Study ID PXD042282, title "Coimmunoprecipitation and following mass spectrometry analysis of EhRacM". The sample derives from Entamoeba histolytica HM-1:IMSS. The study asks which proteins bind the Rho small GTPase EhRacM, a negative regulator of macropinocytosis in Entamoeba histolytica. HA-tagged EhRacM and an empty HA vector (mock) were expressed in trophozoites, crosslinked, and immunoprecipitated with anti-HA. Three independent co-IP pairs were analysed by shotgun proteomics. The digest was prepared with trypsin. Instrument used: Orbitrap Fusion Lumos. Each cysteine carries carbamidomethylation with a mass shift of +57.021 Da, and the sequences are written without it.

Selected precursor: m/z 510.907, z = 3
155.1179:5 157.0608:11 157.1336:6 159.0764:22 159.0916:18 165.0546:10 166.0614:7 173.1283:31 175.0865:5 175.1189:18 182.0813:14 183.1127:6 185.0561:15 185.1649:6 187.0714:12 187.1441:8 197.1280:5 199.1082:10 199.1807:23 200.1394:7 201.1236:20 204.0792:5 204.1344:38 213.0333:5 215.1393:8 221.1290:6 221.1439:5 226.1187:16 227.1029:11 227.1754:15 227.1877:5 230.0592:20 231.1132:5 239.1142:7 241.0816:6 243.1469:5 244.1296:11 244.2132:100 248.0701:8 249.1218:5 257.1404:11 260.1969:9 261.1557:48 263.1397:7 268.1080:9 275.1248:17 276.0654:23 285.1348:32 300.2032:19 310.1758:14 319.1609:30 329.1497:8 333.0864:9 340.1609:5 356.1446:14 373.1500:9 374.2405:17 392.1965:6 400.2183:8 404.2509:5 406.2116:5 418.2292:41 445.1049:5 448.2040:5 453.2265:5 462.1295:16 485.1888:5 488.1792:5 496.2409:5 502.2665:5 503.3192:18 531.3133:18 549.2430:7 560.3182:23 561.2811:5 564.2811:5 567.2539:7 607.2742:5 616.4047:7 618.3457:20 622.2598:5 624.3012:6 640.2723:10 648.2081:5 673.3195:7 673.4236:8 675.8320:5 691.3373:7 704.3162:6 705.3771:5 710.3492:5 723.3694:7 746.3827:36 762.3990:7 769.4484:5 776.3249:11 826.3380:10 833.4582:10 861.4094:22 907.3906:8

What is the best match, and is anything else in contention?
1) FHPEEEGSSIVDGK, probability 0.99

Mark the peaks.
{"y2": 204.1344, "y3": 319.1609, "y4": 418.2292, "y5": 531.3133, "y6": 618.3457, "y7": 705.3771, "y8": 762.3990, "b2": 285.1348, "b5": 640.2723, "b7": 826.3380, "y4-H2O": 400.2183, "b5-H2O": 622.2598, "a2": 257.1404}

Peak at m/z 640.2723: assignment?
m/z: 640.2723 | Ion: b5 | Description: the first 5 residues (FHPEE), charge 1+

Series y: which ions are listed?
y2, y3, y4, y5, y6, y7 and y8.